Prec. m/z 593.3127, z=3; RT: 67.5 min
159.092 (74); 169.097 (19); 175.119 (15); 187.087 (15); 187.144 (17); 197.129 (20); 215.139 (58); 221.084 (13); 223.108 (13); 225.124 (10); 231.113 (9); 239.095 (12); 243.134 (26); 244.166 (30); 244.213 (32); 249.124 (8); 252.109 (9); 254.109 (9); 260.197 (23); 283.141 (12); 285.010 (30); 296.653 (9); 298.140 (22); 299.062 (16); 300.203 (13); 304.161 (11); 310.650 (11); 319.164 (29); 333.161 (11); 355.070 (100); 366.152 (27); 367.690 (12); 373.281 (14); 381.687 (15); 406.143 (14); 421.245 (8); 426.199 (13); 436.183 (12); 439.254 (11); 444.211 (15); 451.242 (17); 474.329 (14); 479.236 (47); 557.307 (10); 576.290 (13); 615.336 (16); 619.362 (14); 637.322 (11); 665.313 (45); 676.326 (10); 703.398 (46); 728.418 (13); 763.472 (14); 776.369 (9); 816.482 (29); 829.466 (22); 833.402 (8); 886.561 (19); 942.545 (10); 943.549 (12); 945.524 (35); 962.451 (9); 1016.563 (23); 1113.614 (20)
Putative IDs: {"GGHNIWPAEINDTLIK": "99%"}
PTMs: none
Theoretical neutral mass: 1776.9159 Da
Bonds covered: 11 of 15
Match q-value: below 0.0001
From protein: Acyl-CoA synthetase, putative (EHI_135740, C4M964)
Location: 442-457
Protein's organism: Entamoeba histolytica
Observed mass: 1776.916 Da
Stretches of unproven order: G1-H3, N11-D12, I15-K16
Matched peaks:
159.092 (74) = Imm-W; 169.097 (19) = unknown; 175.119 (15) = unknown; 187.087 (15) = unknown; 187.144 (17) = y3^2+; 197.129 (20) = unknown; 215.139 (58) = unknown; 221.084 (13) = unknown; 223.108 (13) = unknown; 225.124 (10) = unknown; 231.113 (9) = unknown; 239.095 (12) = unknown; 243.134 (26) = unknown; 244.166 (30) = unknown; 244.213 (32) = unknown; 249.124 (8) = unknown; 252.109 (9) = b3; 254.109 (9) = unknown; 260.197 (23) = y2; 283.141 (12) = unknown; 285.010 (30) = unknown; 296.653 (9) = unknown; 298.140 (22) = internal PAE; 299.062 (16) = unknown; 300.203 (13) = unknown; 304.161 (11) = unknown; 310.650 (11) = unknown; 319.164 (29) = unknown; 333.161 (11) = b6^2+; 355.070 (100) = unknown; 366.152 (27) = b4; 367.690 (12) = unknown; 373.281 (14) = y3; 381.687 (15) = b7^2+; 406.143 (14) = unknown; 421.245 (8) = unknown; 426.199 (13) = unknown; 436.183 (12) = unknown; 439.254 (11) = unknown; 444.211 (15) = internal INDT; 451.242 (17) = a5; 474.329 (14) = y4; 479.236 (47) = b5; 557.307 (10) = y10^2+; 576.290 (13) = unknown; 615.336 (16) = unknown; 619.362 (14) = unknown; 637.322 (11) = a6; 665.313 (45) = b6; 676.326 (10) = unknown; 703.398 (46) = y6; 728.418 (13) = unknown; 763.472 (14) = unknown; 776.369 (9) = unknown; 816.482 (29) = y7; 829.466 (22) = unknown; 833.402 (8) = b8; 886.561 (19) = unknown; 942.545 (10) = unknown; 943.549 (12) = unknown; 945.524 (35) = y8; 962.451 (9) = b9; 1016.563 (23) = y9; 1113.614 (20) = y10
Probable co-eluting peptide: ELLTIEELPK, 2+, precursor 592.84. Ions: 243.134 = b2; 244.166 = y2; 615.336 = y5; 728.418 = y6; 829.466 = y7; 942.545 = y8

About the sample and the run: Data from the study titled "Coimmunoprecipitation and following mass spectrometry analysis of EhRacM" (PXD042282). Sample: Entamoeba histolytica HM-1:IMSS. Sample details: strain: HM-1:IMSS; material: trophozoites; genotype: HA-EhRacM overexpression; treatment: DSP crosslinking; medium: BIS medium; extract: anti-HA co-immunoprecipitation eluate. The protease here was trypsin. Mass spectrometer: Orbitrap Fusion Lumos.